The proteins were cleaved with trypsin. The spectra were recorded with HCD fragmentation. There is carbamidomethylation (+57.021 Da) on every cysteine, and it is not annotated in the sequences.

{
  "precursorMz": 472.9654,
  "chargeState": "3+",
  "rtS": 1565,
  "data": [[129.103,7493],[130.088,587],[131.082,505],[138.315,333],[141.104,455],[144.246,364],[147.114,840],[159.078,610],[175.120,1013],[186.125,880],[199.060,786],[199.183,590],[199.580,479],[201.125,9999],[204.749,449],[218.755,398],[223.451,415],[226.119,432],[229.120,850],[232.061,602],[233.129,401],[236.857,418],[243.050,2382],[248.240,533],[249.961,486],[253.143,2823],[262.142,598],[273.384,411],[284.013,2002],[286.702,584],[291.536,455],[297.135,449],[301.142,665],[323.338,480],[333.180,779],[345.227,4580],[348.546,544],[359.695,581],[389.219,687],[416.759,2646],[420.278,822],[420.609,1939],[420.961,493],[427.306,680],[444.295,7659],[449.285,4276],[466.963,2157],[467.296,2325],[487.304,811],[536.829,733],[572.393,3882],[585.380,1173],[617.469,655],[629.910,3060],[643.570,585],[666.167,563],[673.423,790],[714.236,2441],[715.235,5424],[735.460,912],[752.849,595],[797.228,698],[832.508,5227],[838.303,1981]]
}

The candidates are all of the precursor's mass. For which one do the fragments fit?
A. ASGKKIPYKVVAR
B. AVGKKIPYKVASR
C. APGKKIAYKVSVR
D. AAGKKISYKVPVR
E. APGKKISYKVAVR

It's A: ASGKKIPYKVVAR.

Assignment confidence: 99%
Fragment annotation: 131.08 a2; 159.08 b2; 175.12 y1; 286.70 y5^2+; 345.23 y3; 389.22 internal PYK; 416.76 y7^2+; 427.31 internal GKKI; 444.30 y4; 449.29 y12^3+; 466.96 precursor-H2O^3+; 467.30 precursor-NH3^3+; 487.30 b9^2+; 536.83 b10^2+; 572.39 y5; 585.38 b6; 629.91 y11^2+; 673.42 y12^2+; 735.46 y6; 832.51 y7